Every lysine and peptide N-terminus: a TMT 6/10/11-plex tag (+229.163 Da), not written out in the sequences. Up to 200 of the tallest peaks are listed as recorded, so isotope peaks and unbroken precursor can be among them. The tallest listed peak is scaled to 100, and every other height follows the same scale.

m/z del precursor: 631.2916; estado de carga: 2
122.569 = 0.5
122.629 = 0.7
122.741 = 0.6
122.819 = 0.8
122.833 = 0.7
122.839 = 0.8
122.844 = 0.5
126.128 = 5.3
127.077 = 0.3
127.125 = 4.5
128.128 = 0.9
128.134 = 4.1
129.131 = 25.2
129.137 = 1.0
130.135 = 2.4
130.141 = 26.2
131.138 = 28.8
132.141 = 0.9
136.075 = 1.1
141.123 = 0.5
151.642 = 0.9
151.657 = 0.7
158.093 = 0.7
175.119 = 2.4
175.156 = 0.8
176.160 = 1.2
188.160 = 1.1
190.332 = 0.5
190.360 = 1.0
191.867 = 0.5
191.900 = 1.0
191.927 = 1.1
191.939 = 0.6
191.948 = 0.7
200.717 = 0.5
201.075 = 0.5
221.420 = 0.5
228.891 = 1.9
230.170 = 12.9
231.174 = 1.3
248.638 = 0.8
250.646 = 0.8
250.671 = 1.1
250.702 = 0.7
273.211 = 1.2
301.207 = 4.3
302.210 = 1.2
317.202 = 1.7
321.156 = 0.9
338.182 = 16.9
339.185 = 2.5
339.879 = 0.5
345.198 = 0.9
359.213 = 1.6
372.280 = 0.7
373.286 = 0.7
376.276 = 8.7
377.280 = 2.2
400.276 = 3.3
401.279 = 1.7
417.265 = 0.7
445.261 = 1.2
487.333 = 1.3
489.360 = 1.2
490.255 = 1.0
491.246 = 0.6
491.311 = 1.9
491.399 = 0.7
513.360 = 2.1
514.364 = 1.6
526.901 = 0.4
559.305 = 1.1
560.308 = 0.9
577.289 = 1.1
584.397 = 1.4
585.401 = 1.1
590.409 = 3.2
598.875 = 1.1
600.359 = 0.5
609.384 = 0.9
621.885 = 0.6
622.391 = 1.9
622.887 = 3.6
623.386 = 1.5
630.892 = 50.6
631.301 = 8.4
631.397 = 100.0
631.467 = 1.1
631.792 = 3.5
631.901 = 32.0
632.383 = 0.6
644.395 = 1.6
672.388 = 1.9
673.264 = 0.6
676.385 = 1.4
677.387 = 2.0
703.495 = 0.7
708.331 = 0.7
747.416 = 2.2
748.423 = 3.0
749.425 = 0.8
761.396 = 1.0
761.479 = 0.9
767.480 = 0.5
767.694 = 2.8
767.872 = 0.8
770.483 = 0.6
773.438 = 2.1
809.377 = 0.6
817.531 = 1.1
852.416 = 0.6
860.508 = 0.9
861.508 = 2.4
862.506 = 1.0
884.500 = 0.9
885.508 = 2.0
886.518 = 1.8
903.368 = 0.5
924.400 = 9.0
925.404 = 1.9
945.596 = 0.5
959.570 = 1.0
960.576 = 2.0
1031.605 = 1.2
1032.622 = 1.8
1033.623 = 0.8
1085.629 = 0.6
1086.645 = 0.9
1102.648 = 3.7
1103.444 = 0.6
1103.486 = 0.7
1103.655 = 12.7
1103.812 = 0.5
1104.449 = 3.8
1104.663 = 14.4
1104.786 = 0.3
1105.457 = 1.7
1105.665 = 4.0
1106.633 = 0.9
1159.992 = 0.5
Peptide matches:
#1 EMSMTDYR (confidence 0.99)
Intensity explained: 30%
Backbone bonds with an ion: 7 of 7
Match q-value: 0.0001
Protein: Isoleucine--tRNA ligase (ileS, A0AAP8J2S6)
Organism: Lacticaseibacillus rhamnosus
Measured neutral mass: 1260.569 Da
Residues the ladder does not order: none
Annotation:
126.13 reporter ion
127.13 reporter ion
128.13 reporter ion
128.13 reporter ion
129.13 reporter ion
129.14 reporter ion
130.14 reporter ion
130.14 reporter ion
131.14 reporter ion
132.14 reporter ion isotope
136.08 imm(Y)
158.09 y1-NH3
175.12 y1
230.17 cleaved tag
231.17 cleaved tag isotope
321.16 y2-NH3
338.18 y2
339.19 y2 isotope
359.21 b1
490.26 b2
577.29 b3
708.33 b4
809.38 b5
903.37 y7
924.40 b6
925.40 b6 isotope
Probable co-eluting peptide: SQNITIK/2 at m/z 631.40, with y1 376.28, b2 445.26, y2 489.36, b3 559.31, y3 590.41, b4 672.39, y4 703.50, b5 773.44, y5 817.53, b6 886.52, y6 945.60

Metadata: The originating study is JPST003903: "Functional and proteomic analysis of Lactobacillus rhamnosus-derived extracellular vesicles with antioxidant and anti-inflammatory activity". The sample was prepared from Lacticaseibacillus rhamnosus. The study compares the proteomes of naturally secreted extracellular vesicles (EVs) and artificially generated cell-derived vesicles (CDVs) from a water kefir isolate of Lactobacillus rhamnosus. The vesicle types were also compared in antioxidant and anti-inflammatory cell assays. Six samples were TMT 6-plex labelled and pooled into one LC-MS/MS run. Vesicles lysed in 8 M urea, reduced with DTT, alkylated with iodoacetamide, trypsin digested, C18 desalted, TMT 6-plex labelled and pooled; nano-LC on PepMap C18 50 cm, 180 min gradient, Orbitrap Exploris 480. Conditions of this sample: strain: BS-Pro-8 (KCTC 15876BP); material: bacterial vesicles (extracellular vesicles and cell-derived vesicles, pooled); method: TMT 6-plex, nano-LC C18, Orbitrap Exploris 480; tmt channels: extracellular vesicles and cell-derived vesicles. Enzyme: trypsin. Fragmentation = HCD.